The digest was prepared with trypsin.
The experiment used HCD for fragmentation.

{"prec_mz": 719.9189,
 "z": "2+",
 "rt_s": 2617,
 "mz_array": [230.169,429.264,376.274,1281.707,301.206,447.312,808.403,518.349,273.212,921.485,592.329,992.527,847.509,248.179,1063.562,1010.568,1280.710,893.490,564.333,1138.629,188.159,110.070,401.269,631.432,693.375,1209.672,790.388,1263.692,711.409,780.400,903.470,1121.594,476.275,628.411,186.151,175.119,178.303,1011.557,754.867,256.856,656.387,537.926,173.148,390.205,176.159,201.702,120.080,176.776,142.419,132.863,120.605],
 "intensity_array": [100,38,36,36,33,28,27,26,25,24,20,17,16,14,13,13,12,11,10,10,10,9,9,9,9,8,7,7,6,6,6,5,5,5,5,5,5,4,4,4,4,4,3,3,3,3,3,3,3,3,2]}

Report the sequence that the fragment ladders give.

The precursor has m/z 719.9189 and charge 2+, which gives a neutral mass of 1437.823 Da.

y fragments, read from the C-terminus, starting with one water and one proton (19.018):
y1 376.274: +357.256 = K(+229.16)
y2 447.312: +71.038 = A
y3 518.349: +71.037 = A
y4 631.432: +113.083 = L/I
y6 847.509: +216.077 = perhaps D + T, or E + S (order unknown)
y7 1010.568: +163.059 = Y
y8 1138.629: +128.061 = Q
From the last y ion to the intact peptide (MH+): 300.20 = A with the terminal +229.16

b fragments, read from the N-terminus, starting with one proton (1.007):
b1 301.206: +300.199 = A with the terminal +229.16
b2 429.264: +128.058 = Q
b3 592.329: +163.065 = Y
b5 808.403: +216.074 = perhaps D + T, or E + S (order unknown)
b6 921.485: +113.082 = L/I
b7 992.527: +71.042 = A
b8 1063.562: +71.035 = A
Step from the final b ion to the whole peptide (MH+ - H2O): 357.26 = K(+229.16)

Together the steps give [+229.1629]-AQY<216.074>LAAK[+229.1629], with each open stretch written as its mass. L is written for L/I.

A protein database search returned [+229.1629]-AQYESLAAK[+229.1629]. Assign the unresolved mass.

216.074 Da is ES, whose residues add up to 216.075.
The peptide's calculated mass is 1437.823 Da.

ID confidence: high, 85%
Alternatives: [+229.1629]-AQYESIAAK[+229.1629] - very low, 15%
Labelled peaks for the leading candidate: 376.274 y1 +K[+229.1629], 447.312 y2 +A, 518.349 y3 +A, 631.432 y4 +L, 847.509 y6 +ES, 1010.568 y7 +Y, 1138.629 y8 +Q, 301.206 b1 +[+229.1629]-A, 429.264 b2 +Q, 592.329 b3 +Y, 808.403 b5 +ES, 921.485 b6 +L, 992.527 b7 +A, 1063.562 b8 +A, 1121.594 y8-NH3, 790.388 b5-H2O, 903.470 b6-H2O, 273.212 a1, 401.269 a2, 564.333 a3, 893.490 a6, 711.409 p-NH3²⁺, 230.169 whole tag